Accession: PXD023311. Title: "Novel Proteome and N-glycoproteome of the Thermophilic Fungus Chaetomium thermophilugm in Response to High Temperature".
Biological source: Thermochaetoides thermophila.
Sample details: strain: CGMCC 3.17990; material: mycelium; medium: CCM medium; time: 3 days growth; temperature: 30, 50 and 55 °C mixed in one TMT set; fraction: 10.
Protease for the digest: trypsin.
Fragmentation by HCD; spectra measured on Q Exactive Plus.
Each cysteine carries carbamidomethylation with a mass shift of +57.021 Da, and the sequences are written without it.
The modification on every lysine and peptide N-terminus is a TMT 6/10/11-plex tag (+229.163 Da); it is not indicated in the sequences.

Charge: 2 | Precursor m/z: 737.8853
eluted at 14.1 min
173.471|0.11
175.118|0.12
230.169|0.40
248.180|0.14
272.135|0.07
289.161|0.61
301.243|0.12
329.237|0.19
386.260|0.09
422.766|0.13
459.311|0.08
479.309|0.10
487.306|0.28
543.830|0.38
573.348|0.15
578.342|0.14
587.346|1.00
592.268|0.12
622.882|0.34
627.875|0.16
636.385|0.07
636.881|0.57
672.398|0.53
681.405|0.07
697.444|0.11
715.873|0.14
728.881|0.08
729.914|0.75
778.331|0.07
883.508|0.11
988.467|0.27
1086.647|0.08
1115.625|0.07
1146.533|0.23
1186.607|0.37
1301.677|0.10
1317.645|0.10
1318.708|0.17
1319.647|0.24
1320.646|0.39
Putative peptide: VGTPLGESTDNR (confidence 0.99)
PTMs: only the fixed ones
Formula: C58[13C]4H104N17[15N]O23
Precursor mass error: -4.5 ppm
Bonds covered: 7 of 11
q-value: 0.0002
Protein's organism: Chaetomium thermophilum
Neutral mass: 1473.756 Da
Residues the ladder does not order: P4-L5, G6-E7, S8-D10
Annotated peaks:
* 175.118 = y1
* 289.161 = y2
* 592.268 = y5
* 778.331 = y7
* 988.467 = y9
* 1146.533 = y11
* 329.237 = b1
* 386.260 = b2
* 487.306 = b3
* 697.444 = b5
* 883.508 = b7
* 1186.607 = b10
* 272.135 = y2-NH3
* 301.243 = a1
* 459.311 = a3
* 728.881 = parent-H2O^2
* 230.169 = cleaved tag